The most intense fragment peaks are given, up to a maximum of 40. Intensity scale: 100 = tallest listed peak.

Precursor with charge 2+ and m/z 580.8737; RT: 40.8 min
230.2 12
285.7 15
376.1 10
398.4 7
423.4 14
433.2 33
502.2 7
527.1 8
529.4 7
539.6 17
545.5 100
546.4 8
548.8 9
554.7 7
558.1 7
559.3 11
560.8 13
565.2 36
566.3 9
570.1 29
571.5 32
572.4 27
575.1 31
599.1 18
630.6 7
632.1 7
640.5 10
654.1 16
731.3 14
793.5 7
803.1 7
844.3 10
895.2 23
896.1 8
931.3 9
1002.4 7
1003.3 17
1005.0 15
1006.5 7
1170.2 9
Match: [+229.1629]-SIGALNK[+229.1629]
Chance of being right: 90%
PTMs: a TMT 6/10/11-plex tag on the N-terminus and a TMT 6/10/11-plex tag on K7
Molecular formula: C46[13C]8H95N11[15N]2O14
Calculated monoisotopic mass: 1159.7331 Da
Error: -0.2 ppm
Share of listed intensity explained: 11%
Observed mass: 1159.733 Da
Fragment matches: {"parent-H2O++": 571.5, "y5": 731.3, "y1": 376.1, "y6": 844.3, "b4": 558.1}

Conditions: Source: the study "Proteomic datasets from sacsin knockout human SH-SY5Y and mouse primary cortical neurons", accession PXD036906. The sample analysed here came from Mus musculus. The study asks how loss of sacsin, the protein mutated in the inherited cerebellar ataxia ARSACS, causes cellular deficits. Sacsin knockout and wild type human SH-SY5Y cells and mouse primary cortical neurons were profiled by proteome, phosphoproteome, kinome and surfaceome analyses. The single run here is a TMT-multiplexed primary neuron proteome search result that combines both genotypes. The proteins underwent trypsin digestion. How were the ions fragmented? By CID. Fragment tolerance: 0.5 m/z.